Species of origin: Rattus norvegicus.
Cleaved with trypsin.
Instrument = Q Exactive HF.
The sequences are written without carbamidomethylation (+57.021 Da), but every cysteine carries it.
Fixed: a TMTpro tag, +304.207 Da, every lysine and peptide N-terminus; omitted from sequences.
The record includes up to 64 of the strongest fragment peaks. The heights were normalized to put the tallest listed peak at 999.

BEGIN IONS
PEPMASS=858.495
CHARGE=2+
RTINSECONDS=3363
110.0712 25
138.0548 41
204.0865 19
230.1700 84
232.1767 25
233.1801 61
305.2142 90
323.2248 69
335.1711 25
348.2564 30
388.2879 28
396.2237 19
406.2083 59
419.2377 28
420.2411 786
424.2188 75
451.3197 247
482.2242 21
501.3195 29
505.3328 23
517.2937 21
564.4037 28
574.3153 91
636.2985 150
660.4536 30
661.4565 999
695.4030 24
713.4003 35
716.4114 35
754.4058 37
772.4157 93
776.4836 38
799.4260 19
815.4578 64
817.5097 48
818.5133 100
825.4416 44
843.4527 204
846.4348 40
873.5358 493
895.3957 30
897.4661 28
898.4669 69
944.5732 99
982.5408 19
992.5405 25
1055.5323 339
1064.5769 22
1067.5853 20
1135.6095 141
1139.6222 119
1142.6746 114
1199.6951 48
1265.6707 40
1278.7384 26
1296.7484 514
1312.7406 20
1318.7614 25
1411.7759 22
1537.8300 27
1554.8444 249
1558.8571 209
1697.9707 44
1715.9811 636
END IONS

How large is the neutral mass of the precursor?
Mass (neutral) 1714.975 Da, computed as (m/z − 1.00728) × 2.

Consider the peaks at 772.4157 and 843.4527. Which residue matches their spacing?
The observed gap, 71.0370, agrees with the residue mass of alanine (A), 71.0371.

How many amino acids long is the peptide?
11 amino acid residues.

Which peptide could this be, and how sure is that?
{"DPGPTAPDPLK": "99%"}

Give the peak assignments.
whole tag = 305.2142; b1 = 420.2411; int. PGPTA = 424.2188; y1 = 451.3197; int. PTAPD = 482.2242; b2 = 517.2937; y2 = 564.4037; b3 = 574.3153; y3 = 661.4565; b5-H2O = 754.4058; b5 = 772.4157; y4 = 776.4836; a6 = 815.4578; b6-H2O = 825.4416; b6 = 843.4527; y5 = 873.5358; y6 = 944.5732; b8 = 1055.5323; y8 = 1142.6746; y9 = 1199.6951; b10 = 1265.6707; y10-H2O = 1278.7384; y10 = 1296.7484; precursor = 1715.9811

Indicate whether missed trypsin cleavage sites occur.
It has none.

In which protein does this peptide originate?
Microtubule-associated protein 6 (Map6, Q63560), residues 909 to 919.

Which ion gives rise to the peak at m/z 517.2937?
The signal at m/z 517.2937 corresponds to b2, namely the first 2 residues (DP), charge 1+.

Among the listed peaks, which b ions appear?
b1, b2, b3, b5, b6, b8 and b10.